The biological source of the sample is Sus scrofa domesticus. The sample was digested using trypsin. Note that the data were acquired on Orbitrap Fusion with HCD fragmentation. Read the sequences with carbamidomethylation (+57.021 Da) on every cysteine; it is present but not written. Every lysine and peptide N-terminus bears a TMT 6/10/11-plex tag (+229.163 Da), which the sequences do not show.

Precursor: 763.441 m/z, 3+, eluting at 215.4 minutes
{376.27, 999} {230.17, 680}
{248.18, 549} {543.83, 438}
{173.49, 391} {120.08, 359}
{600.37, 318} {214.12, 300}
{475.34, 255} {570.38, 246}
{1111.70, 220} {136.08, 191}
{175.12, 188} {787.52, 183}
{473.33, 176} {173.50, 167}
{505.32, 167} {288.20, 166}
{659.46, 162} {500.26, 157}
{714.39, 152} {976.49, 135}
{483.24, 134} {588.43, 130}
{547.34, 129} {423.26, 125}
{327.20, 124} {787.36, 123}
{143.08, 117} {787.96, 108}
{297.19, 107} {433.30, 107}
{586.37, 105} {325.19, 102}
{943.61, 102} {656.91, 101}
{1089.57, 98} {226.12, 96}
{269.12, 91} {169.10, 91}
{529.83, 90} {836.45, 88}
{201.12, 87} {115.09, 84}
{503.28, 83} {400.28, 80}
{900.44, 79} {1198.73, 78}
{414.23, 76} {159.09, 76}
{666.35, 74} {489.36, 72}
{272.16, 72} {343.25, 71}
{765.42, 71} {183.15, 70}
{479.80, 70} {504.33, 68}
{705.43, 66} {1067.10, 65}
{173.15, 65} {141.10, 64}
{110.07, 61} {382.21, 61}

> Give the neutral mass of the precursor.
Evaluating 3 × (m/z − 1.00728) gives 2287.301 Da.

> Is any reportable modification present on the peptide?
No, none.

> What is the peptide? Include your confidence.
1. EKELQIIFDTLPPMR (prob. 0.99)

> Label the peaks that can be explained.
175.12: y1; 500.26: y4; 714.39: y6; 976.49: y8; 1089.57: y9; 423.26: b3^2+; 479.80: b4^2+; 543.83: b5^2+; 600.37: b6^2+; 656.91: b7^2+; 787.96: b9^2+; 483.24: y4-NH3; 120.08: imm F; 230.17: cleaved tag

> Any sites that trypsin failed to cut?
Yes; the enzyme missed 1, after K2.